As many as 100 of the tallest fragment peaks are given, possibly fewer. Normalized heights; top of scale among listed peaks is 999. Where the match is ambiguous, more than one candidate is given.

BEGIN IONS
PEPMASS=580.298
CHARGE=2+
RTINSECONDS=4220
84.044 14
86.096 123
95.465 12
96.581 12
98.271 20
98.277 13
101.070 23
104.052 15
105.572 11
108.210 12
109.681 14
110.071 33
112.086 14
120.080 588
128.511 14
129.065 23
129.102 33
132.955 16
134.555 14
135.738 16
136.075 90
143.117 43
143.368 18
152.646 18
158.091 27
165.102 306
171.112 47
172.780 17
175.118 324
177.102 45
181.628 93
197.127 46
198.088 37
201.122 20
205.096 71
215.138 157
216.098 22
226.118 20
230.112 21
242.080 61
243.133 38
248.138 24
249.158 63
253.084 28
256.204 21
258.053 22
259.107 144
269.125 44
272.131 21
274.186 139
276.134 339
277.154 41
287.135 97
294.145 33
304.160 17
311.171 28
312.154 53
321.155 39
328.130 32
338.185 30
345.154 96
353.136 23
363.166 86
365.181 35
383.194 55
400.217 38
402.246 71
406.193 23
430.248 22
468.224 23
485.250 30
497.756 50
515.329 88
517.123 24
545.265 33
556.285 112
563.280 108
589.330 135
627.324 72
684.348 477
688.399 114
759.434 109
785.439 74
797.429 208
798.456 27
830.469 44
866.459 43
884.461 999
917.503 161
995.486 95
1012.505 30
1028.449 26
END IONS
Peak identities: 175.118 y1, 338.185 y2, 485.250 y3, 556.285 y4, 627.324 y5, 684.348 y6, 797.429 y7, 884.461 y8, 276.134 b2, 363.166 b3, 158.091 y1-NH3, 321.155 y2-NH3, 468.224 y3-NH3, 866.459 y8-H2O, 995.486 y9-NH3, 497.756 y9-H2O(2+), 259.107 b2-NH3, 345.154 b3-H2O, 248.138 a2, 129.065 internal GA, 143.117 internal LG-CO, 171.112 internal LG, 198.088 internal QS-H2O, 201.122 internal SL, 216.098 internal QS, 84.044 immonium Q-NH3, 86.096 immonium L/I, 101.070 immonium Q, 112.086 immonium R-NH3, 120.080 immonium F, 136.075 immonium Y
Interpretation: FQSLGAAFYR (0.99)
Mods: none; Molecular formula: C55H78N14O14; Explained intensity: 58%; Neutral mass: 1158.581 Da

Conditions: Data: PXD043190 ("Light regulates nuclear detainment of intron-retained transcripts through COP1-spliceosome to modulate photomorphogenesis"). The biological source of the sample is Arabidopsis thaliana. Experimental condition: genotype: DCS3 overexpression (HA tag); treatment: immunoprecipitation bait DCS3 (HA tag). Cleaved with trypsin. Fragment spectra were generated by HCD and measured on Orbitrap Fusion.